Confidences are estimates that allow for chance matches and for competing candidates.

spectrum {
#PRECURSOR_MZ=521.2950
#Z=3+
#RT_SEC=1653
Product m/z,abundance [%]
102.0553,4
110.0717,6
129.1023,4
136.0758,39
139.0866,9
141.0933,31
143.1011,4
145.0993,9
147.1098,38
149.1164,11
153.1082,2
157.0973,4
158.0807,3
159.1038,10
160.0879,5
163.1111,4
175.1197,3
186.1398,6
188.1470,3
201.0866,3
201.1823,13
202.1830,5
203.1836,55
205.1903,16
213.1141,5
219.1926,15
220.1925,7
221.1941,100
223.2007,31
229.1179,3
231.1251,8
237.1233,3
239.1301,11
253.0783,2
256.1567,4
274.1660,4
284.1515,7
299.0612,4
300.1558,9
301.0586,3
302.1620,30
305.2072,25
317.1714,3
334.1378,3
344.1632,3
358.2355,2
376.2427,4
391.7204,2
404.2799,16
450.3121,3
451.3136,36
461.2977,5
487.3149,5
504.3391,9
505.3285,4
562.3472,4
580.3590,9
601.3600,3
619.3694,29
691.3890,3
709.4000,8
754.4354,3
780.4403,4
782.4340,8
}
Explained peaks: 136.0758: Y immonium; 451.3136: y1; 619.3694: b3; 404.2799: b1; 580.3590: y2; 782.4340: b4; 709.4000: y3; 487.3149: b2-H2O; 102.0553: E immonium; 505.3285: b2; 562.3472: y2-H2O; 780.4403: y4; 691.3890: y3-H2O; 601.3600: b3-H2O; 754.4354: a4
Best match: [iTRAQ8plex]-VTNYAEEK[iTRAQ8plex]
Chance of being right: 99%
Calculated monoisotopic mass: 1560.8609 Da; Precursor mass error: +1.5 ppm; Cleavages seen: 7 of 7; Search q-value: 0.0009; Observed mass: 1560.863 Da; Order not fixed by the main ion series: none

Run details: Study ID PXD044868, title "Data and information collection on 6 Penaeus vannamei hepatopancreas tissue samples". Sampled organism(s): Penaeus vannamei. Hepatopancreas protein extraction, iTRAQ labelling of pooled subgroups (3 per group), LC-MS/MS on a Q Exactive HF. Sample conditions: material: hepatopancreas; treatment: white spot syndrome virus infection; time: 12 h post infection. Digestion enzyme: trypsin. Tandem mass spectra were obtained on Q Exactive HF.